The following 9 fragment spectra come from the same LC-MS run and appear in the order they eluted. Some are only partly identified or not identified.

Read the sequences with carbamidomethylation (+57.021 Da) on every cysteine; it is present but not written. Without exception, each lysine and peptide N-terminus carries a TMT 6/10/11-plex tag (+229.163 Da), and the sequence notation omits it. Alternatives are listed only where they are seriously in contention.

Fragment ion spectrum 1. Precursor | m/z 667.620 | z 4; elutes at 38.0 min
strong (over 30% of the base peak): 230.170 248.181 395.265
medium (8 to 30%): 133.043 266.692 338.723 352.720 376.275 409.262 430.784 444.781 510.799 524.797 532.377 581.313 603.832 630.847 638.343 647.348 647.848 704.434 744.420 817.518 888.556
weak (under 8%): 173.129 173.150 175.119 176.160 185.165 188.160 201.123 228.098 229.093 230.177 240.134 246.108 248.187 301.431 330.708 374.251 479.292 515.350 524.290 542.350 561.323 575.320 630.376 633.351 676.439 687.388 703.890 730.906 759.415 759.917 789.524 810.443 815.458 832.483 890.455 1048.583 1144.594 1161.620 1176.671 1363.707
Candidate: unidentified

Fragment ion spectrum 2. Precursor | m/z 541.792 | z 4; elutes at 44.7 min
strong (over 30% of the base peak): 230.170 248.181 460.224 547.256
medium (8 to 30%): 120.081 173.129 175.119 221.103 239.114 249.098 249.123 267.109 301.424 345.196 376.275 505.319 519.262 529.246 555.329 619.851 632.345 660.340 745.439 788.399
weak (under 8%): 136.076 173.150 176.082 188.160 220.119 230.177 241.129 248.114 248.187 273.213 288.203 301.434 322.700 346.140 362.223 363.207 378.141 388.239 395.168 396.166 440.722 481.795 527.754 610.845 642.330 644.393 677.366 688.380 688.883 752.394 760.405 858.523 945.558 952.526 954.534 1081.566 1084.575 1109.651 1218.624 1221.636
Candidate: DN(deam)SIQHEFSLTREK picked at isotope +1
Conf.: high, 90%
Protein: Thy-1 membrane glycoprotein (Thy1, P01831)
Taxon: Mus musculus
Stretches of unproven order: S9-R12
Fragment matches:
- y1+ +K, 376.28
- y2+ +E, 505.32
- y6++, 481.80
- y7+ +F, 1109.65
- y7++, 555.33
- y8++ +E, 619.85
- y9++ +H, 688.38
- b1+ +D, 345.20
- b2+ +N(deam), 460.22
- b3+ +S, 547.26
- b4+ +I, 660.34
- b5+ +Q, 788.40
- b7++ +HE, 527.75
- y3-NH3+, 644.39
- y3-NH3++, 322.70
- y4-NH3+, 745.44
- y5-NH3+, 858.52
- y6-NH3+, 945.56
- y8-H2O++, 610.85
- b3-H2O+, 529.25
- b4-H2O+, 642.33
- a3+, 519.26
- a4+, 632.35
- a5+, 760.41
- internal HE-CO, 239.11
- internal HE-H2O, 249.10
- internal HE, 267.11
- internal QHE, 395.17
- F immonium, 120.08
- intact tag, 230.17
- y9++ 13C, 688.88

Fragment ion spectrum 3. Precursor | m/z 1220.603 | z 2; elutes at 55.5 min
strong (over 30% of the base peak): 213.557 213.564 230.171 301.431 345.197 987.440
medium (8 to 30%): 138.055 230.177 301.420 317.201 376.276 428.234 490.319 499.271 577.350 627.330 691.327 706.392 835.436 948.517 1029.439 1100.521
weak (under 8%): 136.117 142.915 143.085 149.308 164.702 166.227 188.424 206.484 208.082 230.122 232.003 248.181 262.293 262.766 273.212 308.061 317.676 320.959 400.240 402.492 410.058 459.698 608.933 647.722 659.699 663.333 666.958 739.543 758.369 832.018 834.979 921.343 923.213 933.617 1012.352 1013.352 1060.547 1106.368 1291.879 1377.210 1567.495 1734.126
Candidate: DM(ox)AQMNDLQAQIEESNK picked at isotope +1
Conf.: high, 90%
Not ruled out: DMAQM(ox)NDLQAQIEESNK picked at isotope +1 - very low, 5%
Protein: Unconventional myosin-XVIIIa (Myo18a, Q9JMH9)
Taxon: Mus musculus
Stretches of unproven order: M2-Q4, M5-Q11
Fragment matches for the leading candidate:
- y1+ +K, 376.28
- y2+ +N, 490.32
- y3+ +S, 577.35
- y4+ +E, 706.39
- y5+ +E, 835.44
- y6+ +I, 948.52
- b1+ +D, 345.20
- b4+ +M(ox)AQ, 691.33
- b2-CH4SO+, 428.23
- b3-CH4SO+, 499.27
- b4-CH4SO+, 627.33
- b5-CH4SO+, 758.37
- b7-CH4SO+, 987.44
- b8-CH4SO+, 1100.52
- a1+, 317.20
- a4+, 663.33
- intact tag, 230.17

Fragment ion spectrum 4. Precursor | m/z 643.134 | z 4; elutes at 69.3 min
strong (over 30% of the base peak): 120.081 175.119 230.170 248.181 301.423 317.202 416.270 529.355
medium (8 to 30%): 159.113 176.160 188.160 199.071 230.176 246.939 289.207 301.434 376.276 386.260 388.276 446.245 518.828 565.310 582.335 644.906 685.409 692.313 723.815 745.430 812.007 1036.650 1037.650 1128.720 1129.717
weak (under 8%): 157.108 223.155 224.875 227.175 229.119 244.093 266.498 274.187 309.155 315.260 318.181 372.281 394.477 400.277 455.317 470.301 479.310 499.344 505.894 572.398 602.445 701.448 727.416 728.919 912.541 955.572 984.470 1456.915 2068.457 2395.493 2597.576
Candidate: SVLDTSNGFLLRPKPPNVR picked at isotope +1
Conf.: very high, 98%
Protein: Cilia- and flagella-associated protein 97 (Cfap97, Q6ZPR1)
Taxon: Mus musculus
Stretches of unproven order: D4-T5, S6-N7, G8-R12, P15-N17
Fragment matches:
- y1+ +R, 175.12
- y2+ +V, 274.19
- y5+ +PPN, 582.34
- y6++ +K, 470.30
- y7+ +P, 1036.65
- y7++, 518.83
- y12++, 812.01
- y14++ +SN, 912.54
- b1+ +S, 317.20
- b2+ +V, 416.27
- b3+ +L, 529.36
- b5+ +DT, 745.43
- y1-H2O+, 157.11
- y5-NH3+, 565.31
- y9-NH3++, 644.91
- y10-NH3++, 701.45
- b5-H2O+, 727.42
- a1+, 289.21
- a2+, 388.28
- internal LL, 227.18
- internal LD, 229.12
- internal PPN, 309.16
- internal GFL, 318.18
- internal PK, 455.32
- F immonium, 120.08
- intact tag, 230.17
- y7+ 13C, 1037.65

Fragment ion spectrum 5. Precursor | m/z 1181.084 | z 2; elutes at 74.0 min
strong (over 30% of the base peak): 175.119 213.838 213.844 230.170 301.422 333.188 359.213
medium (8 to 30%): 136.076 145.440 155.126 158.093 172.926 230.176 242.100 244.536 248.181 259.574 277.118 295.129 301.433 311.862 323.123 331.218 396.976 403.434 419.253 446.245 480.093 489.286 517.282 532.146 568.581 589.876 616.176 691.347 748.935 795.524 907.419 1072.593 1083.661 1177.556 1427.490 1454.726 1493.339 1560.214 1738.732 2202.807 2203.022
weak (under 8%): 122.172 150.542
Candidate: ESASSSEVTSAVYNAVSEGTR picked at isotope +1
Conf.: moderate, 80%
Not ruled out: anything else - very low, 20%
Fragment matches:
- y1+ +R, 175.12
- y3+ +GT, 333.19
- b1+ +E, 359.21
- b2+ +S, 446.25
- b3+ +A, 517.28
- b5+ +SS, 691.35
- b7+ +SE, 907.42
- y1-NH3+, 158.09
- a1+, 331.22
- a3+, 489.29
- Y immonium, 136.08
- intact tag, 230.17

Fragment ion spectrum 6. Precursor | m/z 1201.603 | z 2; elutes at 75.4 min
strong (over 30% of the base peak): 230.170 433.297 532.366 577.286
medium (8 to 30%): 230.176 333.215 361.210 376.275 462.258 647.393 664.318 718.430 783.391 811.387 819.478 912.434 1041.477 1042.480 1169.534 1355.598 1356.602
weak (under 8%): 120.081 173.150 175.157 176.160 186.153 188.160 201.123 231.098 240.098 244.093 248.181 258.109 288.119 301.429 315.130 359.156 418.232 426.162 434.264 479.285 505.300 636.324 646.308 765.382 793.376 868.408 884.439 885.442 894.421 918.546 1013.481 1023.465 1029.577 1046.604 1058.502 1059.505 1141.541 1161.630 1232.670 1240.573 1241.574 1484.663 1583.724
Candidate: MTDSFTEQADQVTADVGK picked at isotope +1
Conf.: high, 90%
Protein: Dihydropteridine reductase (Qdpr, Q8BVI4)
Taxon: Mus musculus
Stretches of unproven order: none
Fragment matches:
- y1+ +K, 376.28
- y2+ +G, 433.30
- y3+ +V, 532.37
- y4+ +D, 647.39
- y5+ +A, 718.43
- y6+ +T, 819.48
- y7+ +V, 918.55
- y8+ +Q, 1046.60
- y9+ +D, 1161.63
- y10+ +A, 1232.67
- b1+ +M, 361.21
- b2+ +T, 462.26
- b3+ +D, 577.29
- b4+ +S, 664.32
- b5+ +F, 811.39
- b6+ +T, 912.43
- b7+ +E, 1041.48
- b8+ +Q, 1169.53
- b9+ +A, 1240.57
- b10+ +D, 1355.60
- y8-NH3+, 1029.58
- b4-H2O+, 646.31
- b5-H2O+, 793.38
- b6-H2O+, 894.42
- b7-H2O+, 1023.47
- a1+, 333.22
- a2+, 434.26
- a4+, 636.32
- a5+, 783.39
- a6+, 884.44
- a7+, 1013.48
- a8+, 1141.54
- internal VT, 201.12
- internal TE, 231.10
- internal EQ-H2O, 240.10
- internal DQ, 244.09
- internal EQ, 258.11
- internal TAD, 288.12
- internal QAD, 315.13
- internal TEQ, 359.16
- F immonium, 120.08
- intact tag, 230.17
- a6+ 13C, 885.44
- b7+ 13C, 1042.48
- b9+ 13C, 1241.57
- b10+ 13C, 1356.60

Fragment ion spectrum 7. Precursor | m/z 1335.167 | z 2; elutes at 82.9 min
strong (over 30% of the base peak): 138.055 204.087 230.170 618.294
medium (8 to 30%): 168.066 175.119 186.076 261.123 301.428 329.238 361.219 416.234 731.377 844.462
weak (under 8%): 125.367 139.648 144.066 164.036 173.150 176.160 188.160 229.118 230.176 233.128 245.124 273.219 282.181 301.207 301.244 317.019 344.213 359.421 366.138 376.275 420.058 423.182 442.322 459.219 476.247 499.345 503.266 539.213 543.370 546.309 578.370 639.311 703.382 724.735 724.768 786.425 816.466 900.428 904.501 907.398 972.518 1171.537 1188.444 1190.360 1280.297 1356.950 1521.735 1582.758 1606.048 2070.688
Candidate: ADSDILQNPLAENGTPYYDVSR picked at isotope +2
Conf.: very high, 98%
Protein: VIP peptides (Vip, P32648)
Taxon: Mus musculus
Stretches of unproven order: N8-E12, N13-Y17, V20-S21
Fragment matches:
- y1+ +R, 175.12
- y3+ +VS, 361.22
- y4+ +D, 476.25
- y5+ +Y, 639.31
- y10+, 1171.54
- b1+ +A, 301.21
- b2+ +D, 416.23
- b3+ +S, 503.27
- b4+ +D, 618.29
- b5+ +I, 731.38
- b6+ +L, 844.46
- b7+ +Q, 972.52
- y2-NH3+, 245.12
- y4-NH3+, 459.22
- a5+, 703.38
- a6+, 816.47
- internal PLA, 282.18
- internal PYYD, 539.21
- intact tag, 230.17

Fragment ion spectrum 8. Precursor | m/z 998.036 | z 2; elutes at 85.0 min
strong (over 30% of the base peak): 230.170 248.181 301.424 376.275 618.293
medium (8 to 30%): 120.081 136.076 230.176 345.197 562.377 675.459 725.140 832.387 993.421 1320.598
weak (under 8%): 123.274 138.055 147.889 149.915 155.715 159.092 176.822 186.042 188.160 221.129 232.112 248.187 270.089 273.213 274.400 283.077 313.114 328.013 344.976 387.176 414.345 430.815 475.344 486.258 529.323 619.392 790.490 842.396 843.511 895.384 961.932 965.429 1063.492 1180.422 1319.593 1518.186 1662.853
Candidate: DSADVDCVLDLSVK picked at isotope +1
Conf.: very high, 99%
Protein: Zinc finger and BTB domain-containing protein 18 (Zbtb18, Q9WUK6)
Taxon: Mus musculus
Stretches of unproven order: S2-D4, V5-D6, C7-L9
Fragment matches:
- y1+ +K, 376.28
- y2+ +V, 475.34
- y3+ +S, 562.38
- y4+ +L, 675.46
- y5+ +D, 790.49
- b1+ +D, 345.20
- b4+ +SAD, 618.29
- b6+ +VD, 832.39
- b10+, 1319.59
- intact tag, 230.17
- b10+ 13C, 1320.60

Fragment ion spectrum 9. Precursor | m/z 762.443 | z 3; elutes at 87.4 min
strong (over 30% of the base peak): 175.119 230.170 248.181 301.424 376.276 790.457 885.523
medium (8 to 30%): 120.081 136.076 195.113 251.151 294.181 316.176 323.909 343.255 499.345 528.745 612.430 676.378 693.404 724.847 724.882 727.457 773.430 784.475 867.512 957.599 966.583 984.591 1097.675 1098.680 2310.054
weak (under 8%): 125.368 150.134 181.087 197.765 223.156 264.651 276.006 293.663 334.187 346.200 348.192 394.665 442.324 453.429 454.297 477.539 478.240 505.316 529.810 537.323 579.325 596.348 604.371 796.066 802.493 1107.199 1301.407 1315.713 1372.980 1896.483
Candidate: LVGLDGTVIHM(ox)LPPPPVQR picked at isotope +1
Conf.: high, 95%
Protein: Inactive tyrosine-protein kinase PEAK1 (Peak1, Q69Z38)
Taxon: Mus musculus
Stretches of unproven order: H10-L12, P15-Q18
Fragment matches:
- y1+ +R, 175.12
- y5+, 596.35
- y6+ +P, 693.40
- y7+ +P, 790.46
- b1+ +L, 343.26
- b2+ +V, 442.32
- b3+ +G, 499.35
- b4+ +L, 612.43
- b5+ +D, 727.46
- b6+ +G, 784.48
- b7+ +T, 885.52
- b8+ +V, 984.59
- b9+ +I, 1097.68
- y5-NH3+, 579.33
- y6-NH3+, 676.38
- y7-NH3+, 773.43
- b7-H2O+, 867.51
- b8-H2O+, 966.58
- internal PPV, 294.18
- intact tag, 230.17
- b9+ 13C, 1098.68

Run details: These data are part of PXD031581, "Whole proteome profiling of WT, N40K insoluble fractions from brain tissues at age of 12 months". Species of origin: Mus musculus. Enzyme: trypsin. How were the spectra acquired? On Q Exactive HF, using HCD.